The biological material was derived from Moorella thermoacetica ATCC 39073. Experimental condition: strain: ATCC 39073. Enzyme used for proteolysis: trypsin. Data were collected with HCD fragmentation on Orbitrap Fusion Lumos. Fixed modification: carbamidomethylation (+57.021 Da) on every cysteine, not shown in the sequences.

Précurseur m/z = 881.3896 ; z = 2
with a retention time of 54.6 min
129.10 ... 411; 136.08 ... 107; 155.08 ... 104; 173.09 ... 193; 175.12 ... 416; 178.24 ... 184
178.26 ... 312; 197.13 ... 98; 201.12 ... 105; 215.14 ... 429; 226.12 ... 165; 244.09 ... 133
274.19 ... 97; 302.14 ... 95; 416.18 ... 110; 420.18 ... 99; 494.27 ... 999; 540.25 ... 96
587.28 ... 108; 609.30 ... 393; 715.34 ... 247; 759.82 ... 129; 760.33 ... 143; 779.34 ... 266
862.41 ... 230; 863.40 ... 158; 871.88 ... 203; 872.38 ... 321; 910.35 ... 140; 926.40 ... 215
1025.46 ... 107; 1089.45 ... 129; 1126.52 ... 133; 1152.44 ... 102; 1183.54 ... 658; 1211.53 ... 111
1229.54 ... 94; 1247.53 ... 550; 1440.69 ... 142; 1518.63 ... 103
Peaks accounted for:
- y1 +R, 175.12
- y7, 779.34
- y8 +F, 926.40
- y9 +Y, 1089.45
- y11 +GT, 1247.53
- b2 +TA, 173.09
- b3 +E, 302.14
- b4 +N, 416.18
- y5-CH4SO, 587.28
- y7-CH4SO, 715.34
- y9-CH4SO, 1025.46
- y10-CH4SO, 1126.52
- y11-CH4SO, 1183.54
- y11-H2O, 1229.54
- b2-H2O, 155.08
- p-H2O++, 872.38
- imm(Y), 136.08
Interpretation: TAENVGTYFGAM[+15.9949]EEAR
Reliability: high
Molecular formula: C74H112N20O28S
Monoisotopic mass: 1760.7676 Da
Mass error: -1.7 ppm
Matched intensity: 44%